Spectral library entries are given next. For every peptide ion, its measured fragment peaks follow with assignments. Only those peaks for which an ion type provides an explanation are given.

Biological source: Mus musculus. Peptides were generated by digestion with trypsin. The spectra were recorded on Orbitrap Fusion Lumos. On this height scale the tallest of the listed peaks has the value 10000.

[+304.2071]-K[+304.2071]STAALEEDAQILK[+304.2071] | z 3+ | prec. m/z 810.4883
| 1553.867 | 684 | <b9>
| 1180.748 | 736 | <b6>
| 1120.648 | 760 | <y7>
| 1067.671 | 999 | <b5>
| 996.634 | 981 | <b4>
| 991.612 | 1003 | <y6>
| 876.990 | 2895 | <b11++>
| 876.576 | 1729 | <y5>
| 812.963 | 3497 | <b10++>
| 805.547 | 1443 | <y4>
| 788.531 | 860 | <y4-NH3>
| 777.442 | 10000 | <b9++>
| 768.431 | 1073 | <b9-H2O++>
| 737.521 | 1159 | <b1>
| 719.929 | 1588 | <b8++>
| 677.492 | 4126 | <y3>
| 655.407 | 4660 | <b7++>
| 590.884 | 3630 | <b6++>
| 564.406 | 8588 | <y2>
| 534.342 | 6108 | <b5++>
| 498.823 | 2706 | <b4++>
| 463.305 | 1053 | <b3++>
| 451.323 | 7662 | <y1>
| 428.216 | 597 | <int DAQI>
| 369.263 | 709 | <b1++>
| 305.214 | 2902 | <cleaved tag>
| 200.103 | 650 | <int AQ>
| 101.071 | 790 | <imm(Q)>
Probability: 0.99

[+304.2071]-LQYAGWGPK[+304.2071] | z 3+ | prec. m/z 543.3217
| 837.468 | 2889 | <b5>
| 780.465 | 2126 | <b4>
| 709.421 | 3594 | <b3>
| 681.430 | 1534 | <a3>
| 605.399 | 3981 | <y3>
| 588.371 | 1587 | <y3-NH3>
| 548.375 | 4084 | <y2>
| 546.359 | 7142 | <b2>
| 518.363 | 755 | <a2>
| 451.321 | 7034 | <y1>
| 418.302 | 5728 | <b1>
| 390.306 | 1845 | <a1>
| 305.215 | 3736 | <cleaved tag>
| 274.691 | 3418 | <y2++>
| 244.111 | 605 | <int GW>
| 216.114 | 819 | <int GW-CO>
| 159.093 | 10000 | <imm(W)>
| 155.083 | 697 | <int GP>
| 136.076 | 6421 | <imm(Y)>
Probability: 0.99

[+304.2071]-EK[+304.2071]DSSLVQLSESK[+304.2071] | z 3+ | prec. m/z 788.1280
| 867.522 | 4209 | <y5>
| 754.432 | 10000 | <y4>
| 748.936 | 5504 | <b8++ 13C>
| 748.436 | 4159 | <b8++>
| 684.412 | 7911 | <b7++>
| 667.401 | 3664 | <y3>
| 634.879 | 9399 | <b6++>
| 625.873 | 3534 | <b6-H2O++>
| 578.330 | 3781 | <b5++>
| 538.356 | 8958 | <y2>
| 491.300 | 6418 | <b3++>
| 451.324 | 5742 | <y1>
| 305.215 | 5230 | <cleaved tag>
Probability: 0.99

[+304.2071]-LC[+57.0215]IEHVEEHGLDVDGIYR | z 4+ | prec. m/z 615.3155
| 1007.527 | 1409 | <y9>
| 837.424 | 1287 | <y7>
| 820.458 | 1490 | <b4>
| 722.388 | 1180 | <y6>
| 691.419 | 895 | <b3>
| 657.842 | 2228 | <b8++>
| 623.318 | 1879 | <y5>
| 593.316 | 1101 | <b7++>
| 584.314 | 662 | <b7-H2O++>
| 578.331 | 1544 | <b2>
| 508.292 | 2866 | <y4>
| 479.267 | 984 | <b5++>
| 418.301 | 2152 | <b1>
| 358.163 | 581 | <int VEE>
| 321.158 | 1031 | <y2-NH3>
| 267.108 | 867 | <int EH>
| 175.119 | 2463 | <y1>
| 136.076 | 5112 | <imm(Y)>
| 110.072 | 10000 | <imm(H)>
| 102.056 | 1895 | <imm(E)>
Probability: 0.99